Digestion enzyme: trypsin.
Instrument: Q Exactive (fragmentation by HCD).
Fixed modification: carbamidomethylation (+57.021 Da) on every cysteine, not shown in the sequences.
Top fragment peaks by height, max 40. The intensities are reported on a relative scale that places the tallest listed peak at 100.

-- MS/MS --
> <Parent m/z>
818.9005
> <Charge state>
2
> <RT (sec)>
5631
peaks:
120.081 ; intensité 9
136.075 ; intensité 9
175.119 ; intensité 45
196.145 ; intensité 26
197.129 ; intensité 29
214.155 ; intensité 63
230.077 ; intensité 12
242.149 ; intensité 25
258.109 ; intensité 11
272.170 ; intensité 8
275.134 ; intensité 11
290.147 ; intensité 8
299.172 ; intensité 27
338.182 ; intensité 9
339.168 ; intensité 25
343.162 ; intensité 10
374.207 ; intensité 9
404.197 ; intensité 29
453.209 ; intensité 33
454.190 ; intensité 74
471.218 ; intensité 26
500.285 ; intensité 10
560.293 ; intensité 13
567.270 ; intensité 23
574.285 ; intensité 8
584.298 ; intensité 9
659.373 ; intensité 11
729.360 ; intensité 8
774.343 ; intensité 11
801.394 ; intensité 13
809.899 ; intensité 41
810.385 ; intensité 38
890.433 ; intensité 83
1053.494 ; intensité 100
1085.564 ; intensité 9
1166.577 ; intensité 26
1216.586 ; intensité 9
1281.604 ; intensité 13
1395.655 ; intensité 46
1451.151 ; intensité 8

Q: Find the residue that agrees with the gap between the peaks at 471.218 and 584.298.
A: Gap: 113.080 | Match: leucine or isoleucine (L/I) | Residue mass: 113.084

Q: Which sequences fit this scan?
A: QINDLYACVRPCK [high, 99%]

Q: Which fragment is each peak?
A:
136.075 Imm-Y
214.155 a2
230.077 internal ND
242.149 b2
338.182 b3-H2O
339.168 b3-NH3
343.162 internal IND
404.197 y3
453.209 b4-H2O
454.190 b4-NH3
471.218 b4
560.293 y4
567.270 b5-NH3
584.298 b5
659.373 y5
729.360 b6-H2O
809.899 p-H2O^2
810.385 p-NH3^2
890.433 y7
1053.494 y8
1166.577 y9
1216.586 b10-NH3
1281.604 y10
1395.655 y11

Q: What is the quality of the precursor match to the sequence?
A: Using the theoretical m/z of 818.9003, one obtains an error of +0.2 ppm.

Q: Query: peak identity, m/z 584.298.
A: The ion b5 gives the peak at m/z 584.298; it corresponds to the first 5 residues (QINDL), charge 1+.

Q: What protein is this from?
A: Isocitrate dehydrogenase [NADP] (NIES30_13015, A0A1U7J4D6, Phormidium tenue), residues 120 to 132.